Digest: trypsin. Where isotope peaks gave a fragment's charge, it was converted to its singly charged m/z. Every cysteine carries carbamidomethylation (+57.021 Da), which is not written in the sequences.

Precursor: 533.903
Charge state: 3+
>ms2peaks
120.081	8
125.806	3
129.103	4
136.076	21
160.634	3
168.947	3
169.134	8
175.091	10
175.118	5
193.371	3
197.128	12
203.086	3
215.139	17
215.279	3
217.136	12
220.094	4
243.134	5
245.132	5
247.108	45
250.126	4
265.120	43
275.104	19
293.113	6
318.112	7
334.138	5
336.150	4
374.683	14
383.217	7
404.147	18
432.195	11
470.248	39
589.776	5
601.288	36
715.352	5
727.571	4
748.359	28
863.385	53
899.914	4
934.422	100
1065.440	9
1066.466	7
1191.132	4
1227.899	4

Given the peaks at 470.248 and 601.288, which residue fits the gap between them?
Spacing 131.040 -> methionine (M), residue mass 131.040.

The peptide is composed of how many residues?
It contains 13 residues.

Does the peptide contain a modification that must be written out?
None to report.

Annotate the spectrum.
120.081 -> imm. F, 136.076 -> imm. Y, 175.091 -> int. MA-CO, 175.118 -> y1, 203.086 -> int. MA, 215.139 -> int. EL-CO, 217.136 -> int. LM-CO, 243.134 -> int. EL, 245.132 -> int. LM, 265.120 -> a2, 275.104 -> b2-H2O, 293.113 -> b2, 318.112 -> int. MAD, 334.138 -> int. ADF, 374.683 -> y6++, 383.217 -> y3, 404.147 -> b3-H2O, 432.195 -> y7++, 470.248 -> y4, 589.776 -> y10++, 601.288 -> y5, 748.359 -> y6, 863.385 -> y7, 934.422 -> y8

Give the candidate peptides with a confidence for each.
EYELMADFMSHAR - 0.99

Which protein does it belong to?
GTPase-activating protein (LOC118262393, A0A9R0EFG4, Spodoptera frugiperda), residues 1111 to 1123; it is shared, with other genes numbering 1.